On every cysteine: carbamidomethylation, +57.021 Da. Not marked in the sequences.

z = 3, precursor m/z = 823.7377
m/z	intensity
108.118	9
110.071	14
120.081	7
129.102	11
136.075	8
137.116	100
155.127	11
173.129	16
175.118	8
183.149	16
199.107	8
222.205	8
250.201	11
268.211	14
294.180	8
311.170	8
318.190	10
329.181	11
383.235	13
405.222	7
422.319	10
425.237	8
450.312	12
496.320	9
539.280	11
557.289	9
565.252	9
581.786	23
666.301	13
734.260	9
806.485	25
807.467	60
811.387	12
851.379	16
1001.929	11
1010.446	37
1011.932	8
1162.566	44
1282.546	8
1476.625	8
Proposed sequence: K(+8)ITVPGNFQGHSGAQCITCSYK(+8) (probable)
Mods: a heavy SILAC label on K1 and a heavy SILAC label on K22
Formula: C93[13C]12H165N27[15N]4O33S2
Calculated monoisotopic mass: 2468.1911 Da
Explained intensity: 46%
Bond coverage: 9 of 21
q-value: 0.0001
Protein's organism: Homo sapiens
Observed mass: 2468.191 Da
Residues whose order the peaks leave open: K1-I2, T3-V4, P5-Q9, G10-H11, S12-I17
Explained peaks:
- imm. H, 110.071
- imm. F, 120.081
- imm. Y, 136.075
- y1-H2O+, 137.116
- y1+, 155.127
- a2+, 222.205
- b2+, 250.201
- b6-NH3++, 294.180
- y2+, 318.190
- y3+, 405.222
- a4+, 422.319
- b4+, 450.312
- y4+, 565.252
- y5+, 666.301
- y18-NH3++, 1001.929
- y18++, 1010.446
- y11+, 1282.546
- y13+, 1476.625

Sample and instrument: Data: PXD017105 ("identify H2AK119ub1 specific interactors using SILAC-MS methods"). organism=Homo sapiens. SILAC-labelled 293T nuclear extract; pull-down with biotinylated H2A or H2AK119ub1 mononucleosomes on streptavidin beads; light and heavy eluates combined, in-gel digested; nano-LC-MS/MS on Easy nLC 1000 with Q Exactive. Conditions of this sample: strain: HEK293T; material: nuclear extract pull-down; extract: mononucleosome pull-down, in-gel digest; bait: H2AK119ub1 mononucleosome and unmodified H2A mononucleosome mixed. The enzyme used for digestion was trypsin. Fragment spectra were generated by HCD and measured on Q Exactive.